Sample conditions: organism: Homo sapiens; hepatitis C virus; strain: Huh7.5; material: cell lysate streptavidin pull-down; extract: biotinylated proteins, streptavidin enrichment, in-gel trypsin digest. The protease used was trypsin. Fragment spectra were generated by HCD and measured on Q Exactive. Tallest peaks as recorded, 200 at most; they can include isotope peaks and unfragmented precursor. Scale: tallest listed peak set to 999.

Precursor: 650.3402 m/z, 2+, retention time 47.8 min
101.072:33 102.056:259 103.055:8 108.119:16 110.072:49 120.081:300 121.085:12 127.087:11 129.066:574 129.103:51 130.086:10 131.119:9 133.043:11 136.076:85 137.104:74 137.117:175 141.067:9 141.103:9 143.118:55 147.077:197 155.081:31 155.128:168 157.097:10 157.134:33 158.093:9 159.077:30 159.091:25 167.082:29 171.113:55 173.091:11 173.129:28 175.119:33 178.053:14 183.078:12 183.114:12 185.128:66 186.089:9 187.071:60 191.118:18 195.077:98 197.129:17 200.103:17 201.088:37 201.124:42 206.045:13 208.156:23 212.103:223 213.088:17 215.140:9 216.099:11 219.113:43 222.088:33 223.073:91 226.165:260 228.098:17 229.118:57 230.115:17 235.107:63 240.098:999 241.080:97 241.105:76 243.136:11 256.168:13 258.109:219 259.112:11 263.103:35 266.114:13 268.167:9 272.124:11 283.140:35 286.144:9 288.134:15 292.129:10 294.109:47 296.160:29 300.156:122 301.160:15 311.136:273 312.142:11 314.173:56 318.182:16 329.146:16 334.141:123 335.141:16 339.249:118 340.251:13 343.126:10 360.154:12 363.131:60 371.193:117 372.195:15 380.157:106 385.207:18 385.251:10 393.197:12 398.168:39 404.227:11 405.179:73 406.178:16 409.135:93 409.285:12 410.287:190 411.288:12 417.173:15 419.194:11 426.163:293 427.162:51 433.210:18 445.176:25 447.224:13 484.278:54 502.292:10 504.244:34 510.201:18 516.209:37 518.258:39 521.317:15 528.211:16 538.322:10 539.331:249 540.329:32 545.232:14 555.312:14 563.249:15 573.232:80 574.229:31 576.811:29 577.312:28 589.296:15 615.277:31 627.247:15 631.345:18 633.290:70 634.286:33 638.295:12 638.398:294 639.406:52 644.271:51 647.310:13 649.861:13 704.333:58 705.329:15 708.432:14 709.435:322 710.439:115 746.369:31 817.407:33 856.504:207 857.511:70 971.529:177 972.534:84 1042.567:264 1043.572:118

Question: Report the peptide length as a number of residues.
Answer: Residues: 12.

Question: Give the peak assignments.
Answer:
155.128	y_1
226.165	y_2
339.249	y_3
410.287	y_4
539.331	y_5
638.398	y_6
709.435	y_7
856.504	y_8
971.529	y_9
1042.567	y_10
258.109	b_2
329.146	b_3
137.117	y_1-H2O
208.156	y_2-H2O
521.317	y_5-H2O
576.811	y_11-H2O++
240.098	b_2-H2O
241.080	b_2-NH3
311.136	b_3-H2O
426.163	b_4-H2O
573.232	b_5-H2O
644.271	b_6-H2O
102.056	a_1
230.115	a_2
143.118	int. AV-CO
157.134	int. AL-CO
159.077	int. AD-CO
171.113	int. AV
173.091	int. EA-CO
183.078	int. EA-H2O
185.128	int. AL
187.071	int. AD
191.118	int. FA-CO
200.103	int. QA
201.088	int. EA
201.124	int. VE-CO
219.113	int. FA
229.118	int. VE
235.107	int. DF-CO
256.168	int. ALA
263.103	int. DF
296.160	int. EAL-H2O
300.156	int. AVE
314.173	int. EAL
318.182	int. FAV
334.141	int. ADF
371.193	int. AVEA
385.207	int. EALA
405.179	int. ADFA
433.210	int. DFAV
447.224	int. FAVE
101.072	imm. Q
120.081	imm. F
121.085	imm. F isotope
259.112	b_2 isotope
301.160	int. AVE isotope
312.142	b_3-H2O isotope
335.141	int. ADF isotope
340.251	y_3 isotope
372.195	int. AVEA isotope
411.288	y_4 isotope
427.162	b_4-H2O isotope
577.312	y_11-H2O++ isotope
639.406	y_6 isotope
710.439	y_7 isotope
857.511	y_8 isotope
972.534	y_9 isotope
1043.572	y_10 isotope

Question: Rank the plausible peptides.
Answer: EQADFAVEALAK[Label:13C(6)15N(2)]
Confidence: 0.99
Alternatives: n/a

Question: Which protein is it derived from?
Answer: Myosin-10 (MYH10, P35580, Homo sapiens), residues 415 to 426; it is shared, with other genes numbering 1.

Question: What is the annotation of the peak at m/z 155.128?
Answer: m/z: 155.128 | Ion: y_1 | Description: the last residue (K), charge 1+

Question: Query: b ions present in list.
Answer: b2 and b3.

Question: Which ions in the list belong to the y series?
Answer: y1, y2, y3, y4, y5, y6, y7, y8, y9 and y10.